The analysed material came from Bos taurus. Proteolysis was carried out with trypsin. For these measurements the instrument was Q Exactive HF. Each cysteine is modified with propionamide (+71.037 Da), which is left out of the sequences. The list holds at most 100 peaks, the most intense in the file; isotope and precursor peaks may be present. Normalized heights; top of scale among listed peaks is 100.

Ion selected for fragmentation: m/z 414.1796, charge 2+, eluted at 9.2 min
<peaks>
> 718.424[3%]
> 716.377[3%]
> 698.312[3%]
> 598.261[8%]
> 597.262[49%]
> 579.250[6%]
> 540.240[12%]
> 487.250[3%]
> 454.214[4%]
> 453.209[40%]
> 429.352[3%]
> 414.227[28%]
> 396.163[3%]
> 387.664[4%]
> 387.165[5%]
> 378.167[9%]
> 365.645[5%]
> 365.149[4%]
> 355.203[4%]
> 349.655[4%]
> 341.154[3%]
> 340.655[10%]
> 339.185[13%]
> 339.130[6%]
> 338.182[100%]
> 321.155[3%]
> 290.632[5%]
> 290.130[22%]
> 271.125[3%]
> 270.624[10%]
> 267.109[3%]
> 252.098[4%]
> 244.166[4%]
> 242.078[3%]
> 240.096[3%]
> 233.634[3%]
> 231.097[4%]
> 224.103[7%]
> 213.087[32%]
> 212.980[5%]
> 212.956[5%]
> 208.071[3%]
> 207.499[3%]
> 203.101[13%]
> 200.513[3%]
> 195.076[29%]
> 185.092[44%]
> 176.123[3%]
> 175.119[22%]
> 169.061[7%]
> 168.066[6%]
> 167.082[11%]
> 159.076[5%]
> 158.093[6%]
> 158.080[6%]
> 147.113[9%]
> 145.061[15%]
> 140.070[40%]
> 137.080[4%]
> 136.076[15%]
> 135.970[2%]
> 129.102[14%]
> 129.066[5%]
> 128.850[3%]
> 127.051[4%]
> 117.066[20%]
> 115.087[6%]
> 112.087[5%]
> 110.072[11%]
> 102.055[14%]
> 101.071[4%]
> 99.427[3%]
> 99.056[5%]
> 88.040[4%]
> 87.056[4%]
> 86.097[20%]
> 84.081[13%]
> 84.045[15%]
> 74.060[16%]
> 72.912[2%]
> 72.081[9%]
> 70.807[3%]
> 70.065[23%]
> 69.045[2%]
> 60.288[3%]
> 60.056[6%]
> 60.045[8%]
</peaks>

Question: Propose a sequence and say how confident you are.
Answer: ETGSDYR (prob. 99%)

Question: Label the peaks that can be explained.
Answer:
60.045,immonium S
74.060,immonium T
84.045,immonium E-18
88.040,immonium D
102.055,a1
112.087,immonium R-17
117.066,int. GS-28
127.051,int. GS-18
136.076,immonium Y
137.080,immonium Y iso1
145.061,int. GS
158.093,y1-17
159.076,int. TG
175.119,y1
176.123,y1 iso1
203.101,a2
213.087,b2-18
231.097,b2
270.624,y4^2
271.125,y4^2 iso1
290.130,y5-18^2
290.632,y5-18^2 iso1
321.155,y2-17
338.182,y2
339.185,y2 iso1
340.655,y6-18^2
341.154,y6-18^2 iso1
349.655,y6^2
453.209,y3
454.214,y3 iso1
540.240,y4
579.250,y5-18
597.262,y5
598.261,y5 iso1
698.312,y6

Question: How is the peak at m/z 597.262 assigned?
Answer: The ion observed at m/z 597.262 is y5. It represents the last 5 residues (GSDYR), charge 1+.

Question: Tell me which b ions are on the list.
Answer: b2.

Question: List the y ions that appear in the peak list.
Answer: y1, y2, y3, y4, y5 and y6.